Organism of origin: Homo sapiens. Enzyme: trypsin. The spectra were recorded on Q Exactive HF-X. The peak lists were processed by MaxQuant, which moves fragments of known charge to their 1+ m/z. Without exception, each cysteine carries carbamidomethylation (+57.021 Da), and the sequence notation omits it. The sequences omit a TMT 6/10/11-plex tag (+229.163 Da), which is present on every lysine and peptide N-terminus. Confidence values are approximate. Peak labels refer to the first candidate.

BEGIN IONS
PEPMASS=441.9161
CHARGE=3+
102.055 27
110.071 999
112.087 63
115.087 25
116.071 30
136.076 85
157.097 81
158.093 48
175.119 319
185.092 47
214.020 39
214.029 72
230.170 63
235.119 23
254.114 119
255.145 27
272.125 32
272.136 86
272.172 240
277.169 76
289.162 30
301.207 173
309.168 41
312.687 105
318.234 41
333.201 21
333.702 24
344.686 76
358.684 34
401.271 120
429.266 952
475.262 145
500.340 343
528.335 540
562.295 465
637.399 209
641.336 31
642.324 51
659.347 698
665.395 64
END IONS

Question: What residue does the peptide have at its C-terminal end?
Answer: R = arginine.

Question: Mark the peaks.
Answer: 175.119 -> y(1) | 289.162 -> y(2) | 475.262 -> y(4) | 562.295 -> y(5) | 659.347 -> y(6) | 301.207 -> b(1) | 429.266 -> b(2) | 528.335 -> b(3) | 665.395 -> b(4) | 333.201 -> b(4)^2+ | 158.093 -> y(1)-NH3 | 272.136 -> y(2)-NH3 | 641.336 -> y(6)-H2O | 642.324 -> y(6)-NH3 | 401.271 -> a(2) | 500.340 -> a(3) | 637.399 -> a(4) | 157.097 -> int(PS-CO) | 185.092 -> int(PS) | 235.119 -> int(HP) | 254.114 -> int(PSS-H2O) | 272.125 -> int(PSS) | 110.071 -> Imm-H | 112.087 -> Imm-R-NH3 | 230.170 -> tag ion

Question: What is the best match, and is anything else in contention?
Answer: AQVHPSSVNR, probability 99%

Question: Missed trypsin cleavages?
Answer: None were missed.

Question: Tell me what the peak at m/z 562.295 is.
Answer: The ion observed at m/z 562.295 is y(5). It represents the last 5 residues (SSVNR), charge 1+.